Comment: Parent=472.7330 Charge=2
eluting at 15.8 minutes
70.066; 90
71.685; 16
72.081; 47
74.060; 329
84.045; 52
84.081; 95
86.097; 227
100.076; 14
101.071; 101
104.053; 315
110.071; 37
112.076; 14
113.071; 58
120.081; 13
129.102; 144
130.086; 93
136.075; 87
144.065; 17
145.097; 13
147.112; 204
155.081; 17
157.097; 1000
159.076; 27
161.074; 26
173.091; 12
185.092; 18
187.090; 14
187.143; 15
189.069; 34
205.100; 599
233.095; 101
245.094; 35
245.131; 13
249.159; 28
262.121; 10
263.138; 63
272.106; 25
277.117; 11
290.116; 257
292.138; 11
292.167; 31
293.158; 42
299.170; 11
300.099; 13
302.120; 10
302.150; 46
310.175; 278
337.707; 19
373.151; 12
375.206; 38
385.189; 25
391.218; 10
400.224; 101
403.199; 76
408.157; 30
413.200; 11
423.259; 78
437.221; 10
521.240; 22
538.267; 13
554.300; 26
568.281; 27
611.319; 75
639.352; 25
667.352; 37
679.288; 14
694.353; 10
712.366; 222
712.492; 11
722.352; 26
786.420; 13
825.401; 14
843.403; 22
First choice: TMTGMLYK
Certainty: 0.99
Modifications: none | Error: +0.8 ppm | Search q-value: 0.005 | Order not fixed by the main ion series: none
Interpreted peaks:
205.100,a2
74.060,a1
104.053,immonium M
310.175,y2
290.116,int. MTG
86.097,immonium L/I
712.366,y6
147.112,y1
129.102,y1-H2O
233.095,b2
84.081,immonium K-NH3
130.086,y1-NH3
136.075,immonium Y
423.259,y3
403.199,int. TGML
611.319,y5
302.150,int. GML
189.069,int. GM
292.167,y2-H2O
159.076,int. TG
554.300,y4
161.074,int. GM-CO
272.106,int. MTG-H2O
843.403,y7
825.401,y7-H2O
245.131,int. ML
373.151,b4-H2O
413.200,y7-H2O++
694.353,y6-H2O

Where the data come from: Species of origin: Homo sapiens. The sample: material: kidney tumour tissue; clinical group: renal cell carcinoma; extract: HLA class I immunopeptides (W6/32 immunoprecipitation); fraction: 2. Note that the peptides were measured with no protease digestion. Measurements were performed with Q Exactive HF as the instrument.